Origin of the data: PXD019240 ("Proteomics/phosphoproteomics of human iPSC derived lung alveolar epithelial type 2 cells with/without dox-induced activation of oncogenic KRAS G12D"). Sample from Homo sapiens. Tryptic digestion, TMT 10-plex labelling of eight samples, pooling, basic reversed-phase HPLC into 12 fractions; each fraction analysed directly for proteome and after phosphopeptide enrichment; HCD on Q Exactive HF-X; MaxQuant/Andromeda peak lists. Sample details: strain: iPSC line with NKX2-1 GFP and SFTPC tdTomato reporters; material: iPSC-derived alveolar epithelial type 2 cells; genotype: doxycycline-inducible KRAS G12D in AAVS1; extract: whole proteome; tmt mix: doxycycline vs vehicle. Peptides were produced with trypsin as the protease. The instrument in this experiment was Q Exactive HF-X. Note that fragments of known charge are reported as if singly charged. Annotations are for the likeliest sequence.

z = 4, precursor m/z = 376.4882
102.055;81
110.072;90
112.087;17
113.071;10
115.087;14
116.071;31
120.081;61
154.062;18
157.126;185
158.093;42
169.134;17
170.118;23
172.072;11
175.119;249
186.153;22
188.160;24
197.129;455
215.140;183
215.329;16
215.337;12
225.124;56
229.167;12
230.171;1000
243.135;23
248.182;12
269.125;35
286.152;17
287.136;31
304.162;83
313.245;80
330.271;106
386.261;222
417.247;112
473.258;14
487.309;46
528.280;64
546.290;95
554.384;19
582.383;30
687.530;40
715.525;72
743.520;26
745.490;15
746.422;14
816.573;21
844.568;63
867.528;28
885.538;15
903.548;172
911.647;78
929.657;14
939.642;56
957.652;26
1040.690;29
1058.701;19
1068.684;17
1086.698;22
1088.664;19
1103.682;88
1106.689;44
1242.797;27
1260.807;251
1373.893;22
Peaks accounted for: 102.055 is a1, 112.087 is R-17 immonium, 158.093 is y1-17, 175.119 is y1, 215.140 is a2, 225.124 is b2-18, 230.171 is tag ion, 243.135 is b2, 286.152 is y2-18, 287.136 is y2-17, 304.162 is y2, 417.247 is y3, 528.280 is y4-18, 546.290 is y4, 582.383 is b3-18, 844.568 is internal K(+229.16)K(+229.16)E, 885.538 is y5-18, 903.548 is y5, 929.657 is a4, 939.642 is b4-18, 957.652 is b4, 1058.701 is a5, 1068.684 is b5-18, 1086.698 is b5, 1242.797 is y6-18, 1260.807 is y6, 1373.893 is y7
Matches:
1. EIK(+229.16)K(+229.16)EIER - 0.99
Calculated monoisotopic mass: 1501.9234 Da; Matched intensity: 58%; Bond coverage: 7 of 7; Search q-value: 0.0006; Order not shown by the fragments: none